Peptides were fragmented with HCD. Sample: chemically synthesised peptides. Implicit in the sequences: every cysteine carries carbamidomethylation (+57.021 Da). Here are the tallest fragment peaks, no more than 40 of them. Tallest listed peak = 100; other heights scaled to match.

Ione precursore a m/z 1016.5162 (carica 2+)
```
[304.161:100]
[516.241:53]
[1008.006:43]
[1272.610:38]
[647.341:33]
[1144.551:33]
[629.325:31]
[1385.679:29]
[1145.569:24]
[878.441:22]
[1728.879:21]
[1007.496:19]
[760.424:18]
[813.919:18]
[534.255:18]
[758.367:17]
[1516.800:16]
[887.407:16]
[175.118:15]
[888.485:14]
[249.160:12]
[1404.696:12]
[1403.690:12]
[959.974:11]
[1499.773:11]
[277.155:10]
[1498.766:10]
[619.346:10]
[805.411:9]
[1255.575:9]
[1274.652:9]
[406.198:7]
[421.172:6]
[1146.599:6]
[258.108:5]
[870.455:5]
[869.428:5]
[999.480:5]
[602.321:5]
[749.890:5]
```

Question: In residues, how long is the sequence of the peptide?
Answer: 16 residues.

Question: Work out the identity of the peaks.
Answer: y1 175.118 | a2 249.160 | int EQ 258.108 | b2 277.155 | y2 304.161 | b3 406.198 | int YEQ 421.172 | y4 516.241 | b4 534.255 | a5 619.346 | y5 629.325 | b5 647.341 | y12++ 749.890 | y6 758.367 | b6 760.424 | y13-NH3++ 805.411 | y13++ 813.919 | y14-H2O++ 869.428 | y14++ 878.441 | y7 887.407 | b7 888.485 | y15++ 959.974 | parent-H2O++ 1007.496 | parent-NH3++ 1008.006 | y9 1144.551 | y10-NH3 1255.575 | y10 1272.610 | b10 1274.652 | y11 1385.679 | b11 1403.690 | b11 isotope 1404.696 | y12 1498.766 | b12-NH3 1499.773 | b12 1516.800 | b14 1728.879

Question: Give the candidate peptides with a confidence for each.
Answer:
* LYEQLLQKEEELPDER (very strong)

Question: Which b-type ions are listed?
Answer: b2, b3, b4, b5, b6, b7, b10, b11, b12 and b14.

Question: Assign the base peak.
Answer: The annotation at m/z 304.161 is y2, which stands for the last 2 residues (ER), charge 1+.